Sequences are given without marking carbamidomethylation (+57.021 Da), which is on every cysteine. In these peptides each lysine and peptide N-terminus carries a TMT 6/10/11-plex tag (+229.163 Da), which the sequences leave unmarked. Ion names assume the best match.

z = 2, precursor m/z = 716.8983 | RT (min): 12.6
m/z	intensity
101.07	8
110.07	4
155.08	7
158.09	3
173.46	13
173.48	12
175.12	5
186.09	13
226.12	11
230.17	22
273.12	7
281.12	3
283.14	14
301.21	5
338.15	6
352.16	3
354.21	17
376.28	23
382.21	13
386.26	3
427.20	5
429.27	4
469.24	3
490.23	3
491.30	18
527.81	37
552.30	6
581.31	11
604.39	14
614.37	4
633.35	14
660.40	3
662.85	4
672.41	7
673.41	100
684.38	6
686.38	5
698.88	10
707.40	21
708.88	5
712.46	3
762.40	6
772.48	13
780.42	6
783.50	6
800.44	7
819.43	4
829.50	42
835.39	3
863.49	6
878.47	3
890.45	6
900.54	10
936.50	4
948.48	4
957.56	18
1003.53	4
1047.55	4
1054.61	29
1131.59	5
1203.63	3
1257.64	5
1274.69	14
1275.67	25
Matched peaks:
y1	376.28
cleaved tag	230.17
y3	633.35
b6	800.44
y4	762.40
b4	614.37
y7	1047.55
y5	819.43
y6	948.48
b2	386.26
Suggested sequence: GVVEGEPCK - 0.90
Modifications: only the fixed ones | Elemental formula: C56[13C]8H107N13[15N]2O19S | Precursor error: +1.6 ppm | Explained intensity: 13% | Bond coverage: 6 of 8 | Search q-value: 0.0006 | Protein match: 7,8-dihydroneopterin aldolase (CHLRE_02g097450v5, A8I294) | Protein positions: 54-62 | Measured neutral mass: 1431.782 Da

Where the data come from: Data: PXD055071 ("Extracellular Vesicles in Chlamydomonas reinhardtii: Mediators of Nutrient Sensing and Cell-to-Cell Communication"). Sample species: Chlamydomonas reinhardtii. The sample: material: extracellular vesicles from culture medium. The peptides come from proteins digested with trypsin. Spectra were acquired by HCD fragmentation; the instrument was Orbitrap Fusion.